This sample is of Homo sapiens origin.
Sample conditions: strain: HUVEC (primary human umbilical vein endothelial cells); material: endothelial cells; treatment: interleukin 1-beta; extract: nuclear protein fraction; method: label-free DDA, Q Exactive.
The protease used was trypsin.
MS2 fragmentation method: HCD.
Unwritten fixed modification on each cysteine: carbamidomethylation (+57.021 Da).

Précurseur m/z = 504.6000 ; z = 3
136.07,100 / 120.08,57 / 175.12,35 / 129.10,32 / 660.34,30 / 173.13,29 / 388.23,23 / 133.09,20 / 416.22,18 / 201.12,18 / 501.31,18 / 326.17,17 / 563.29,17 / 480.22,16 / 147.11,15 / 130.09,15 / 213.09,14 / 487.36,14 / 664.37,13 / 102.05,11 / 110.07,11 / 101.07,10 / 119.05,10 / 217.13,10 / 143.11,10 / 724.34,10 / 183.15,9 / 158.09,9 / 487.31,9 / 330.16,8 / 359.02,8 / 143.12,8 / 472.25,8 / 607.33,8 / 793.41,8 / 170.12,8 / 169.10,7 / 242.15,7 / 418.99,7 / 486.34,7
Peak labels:
- 175.12: y1 +R
- 388.23: y3 +VN
- 501.31: y4 +I
- 664.37: y5 +Y
- 793.41: y6 +E
- 201.12: b2 +TV
- 330.16: b3 +E
- 158.09: y1-17
- 173.13: a2
- 242.15: int(LQ)
- 101.07: immonium Q
- 102.05: immonium E
- 120.08: immonium F
- 136.07: immonium Y
Match: TVEFLQEYIVNR with an M+1 precursor [probable, 85%]; TVEFLQ[+0.9840]EYIVNR [unlikely, 5%]
A deamidated peptide is hard to tell from a heavier isotope of the unmodified one.
Backbone bonds with an ion: 7 of 11
Protein's organism: Homo sapiens
Order not shown by the fragments: T1-V2, F4-Q6, V10-N11